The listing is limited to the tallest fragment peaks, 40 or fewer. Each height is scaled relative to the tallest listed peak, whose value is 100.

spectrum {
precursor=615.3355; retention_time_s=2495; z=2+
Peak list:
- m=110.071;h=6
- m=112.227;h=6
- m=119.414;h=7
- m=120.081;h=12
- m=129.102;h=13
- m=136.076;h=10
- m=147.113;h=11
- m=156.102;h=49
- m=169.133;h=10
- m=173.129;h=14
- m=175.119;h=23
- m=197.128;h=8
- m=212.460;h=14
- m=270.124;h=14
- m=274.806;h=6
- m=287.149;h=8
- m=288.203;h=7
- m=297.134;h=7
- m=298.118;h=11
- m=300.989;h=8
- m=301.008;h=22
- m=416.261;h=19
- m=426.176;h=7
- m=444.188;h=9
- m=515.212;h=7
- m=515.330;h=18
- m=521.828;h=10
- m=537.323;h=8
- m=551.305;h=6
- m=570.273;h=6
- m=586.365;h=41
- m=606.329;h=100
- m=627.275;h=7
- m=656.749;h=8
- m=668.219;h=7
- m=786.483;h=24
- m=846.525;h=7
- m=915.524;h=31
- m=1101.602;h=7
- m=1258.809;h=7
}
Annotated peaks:
175.12	y1+
287.15	a2+
288.20	y2+
297.13	b2-H2O+
298.12	b2-NH3+
416.26	y3+
426.18	b3-H2O+
444.19	b3+
515.33	y4+
551.31	y8++
586.37	y5+
606.33	prec-H2O++
627.28	b4-NH3+
786.48	y6+
915.52	y7+
1101.60	y8+
Candidates:
1. QWEK(+72.02)AVQLR (good)
Molecular formula: C55H88N16O16
Calculated mass: 1228.6564 Da
Precursor neutral mass: 1228.656 Da

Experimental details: Origin (species): Frankliniella sp. BIOUG14947-G11. Sample details: material: whole insect; extract: anti-lactyllysine immunoaffinity enrichment. Proteolysis was carried out with trypsin. For these measurements the instrument was Q Exactive HF and fragmentation was done by HCD.